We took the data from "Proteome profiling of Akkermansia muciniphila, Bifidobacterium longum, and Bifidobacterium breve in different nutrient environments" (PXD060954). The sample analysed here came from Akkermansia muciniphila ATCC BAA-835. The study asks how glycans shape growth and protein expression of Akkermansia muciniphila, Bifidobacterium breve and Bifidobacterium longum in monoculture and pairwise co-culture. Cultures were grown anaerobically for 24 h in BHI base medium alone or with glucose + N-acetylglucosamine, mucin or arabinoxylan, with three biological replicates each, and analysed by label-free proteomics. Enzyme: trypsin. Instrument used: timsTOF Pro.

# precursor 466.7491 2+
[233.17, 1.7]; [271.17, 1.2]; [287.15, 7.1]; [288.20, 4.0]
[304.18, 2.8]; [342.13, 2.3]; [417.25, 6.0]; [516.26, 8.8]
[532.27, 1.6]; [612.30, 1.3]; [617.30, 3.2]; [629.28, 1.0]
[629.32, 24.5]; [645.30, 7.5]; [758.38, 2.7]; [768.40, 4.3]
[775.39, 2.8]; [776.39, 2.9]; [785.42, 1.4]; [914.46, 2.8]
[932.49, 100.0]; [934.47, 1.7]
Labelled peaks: 932.49 [p] | 629.32 [y5] | 516.26 [b4] | 645.30 [b5] | 287.15 [b2-NH3] | 417.25 [y3] | 768.40 [y6-NH3] | 288.20 [y2] | 617.30 [a5] | 304.18 [b2] | 758.38 [b6] | 342.13 [internal PDE] | 532.27 [y4] | 785.42 [y6] | 612.30 [y5-NH3]
Best candidate: FRPDELR 0.99
Formula: C41H65N13O12; Precursor error: -4.2 ppm; Matched intensity: 93%; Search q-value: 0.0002